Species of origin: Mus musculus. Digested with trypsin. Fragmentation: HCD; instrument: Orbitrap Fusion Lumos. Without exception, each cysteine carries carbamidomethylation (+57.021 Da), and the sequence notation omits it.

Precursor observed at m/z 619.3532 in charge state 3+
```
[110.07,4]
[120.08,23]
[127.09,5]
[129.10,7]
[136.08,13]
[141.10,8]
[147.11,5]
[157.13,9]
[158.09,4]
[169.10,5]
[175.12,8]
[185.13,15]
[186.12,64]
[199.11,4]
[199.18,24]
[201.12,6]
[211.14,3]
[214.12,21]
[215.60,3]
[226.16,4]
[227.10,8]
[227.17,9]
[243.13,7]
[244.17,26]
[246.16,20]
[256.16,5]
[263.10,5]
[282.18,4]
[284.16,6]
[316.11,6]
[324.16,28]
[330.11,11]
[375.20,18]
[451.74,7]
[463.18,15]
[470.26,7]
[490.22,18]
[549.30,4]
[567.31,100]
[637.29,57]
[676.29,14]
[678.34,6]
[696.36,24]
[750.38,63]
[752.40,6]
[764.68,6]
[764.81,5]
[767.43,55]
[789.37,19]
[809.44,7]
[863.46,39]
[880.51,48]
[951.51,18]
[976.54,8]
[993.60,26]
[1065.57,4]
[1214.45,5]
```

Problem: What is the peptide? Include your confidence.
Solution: KIEDPLAILILFDEAR
Confidence: firm

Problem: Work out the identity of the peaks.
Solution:
m/z 120.08: immonium F
m/z 157.13: internal LA-CO
m/z 158.09: y1-NH3+
m/z 175.12: y1+
m/z 185.13: internal LA
m/z 199.18: internal IL-CO
m/z 211.14: internal PL
m/z 227.17: internal IL
m/z 243.13: internal IE
m/z 246.16: y2+
m/z 263.10: internal FD
m/z 282.18: internal PLA
m/z 316.11: internal DEA
m/z 375.20: y3+
m/z 463.18: internal FDEA
m/z 490.22: y4+
m/z 637.29: y5+
m/z 750.38: y6+
m/z 767.43: b7+
m/z 863.46: y7+
m/z 880.51: b8+
m/z 976.54: y8+
m/z 993.60: b9+

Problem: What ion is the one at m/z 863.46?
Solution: The identity of the m/z 863.46 peak is y7+: the last 7 residues (ILFDEAR), charge 1+.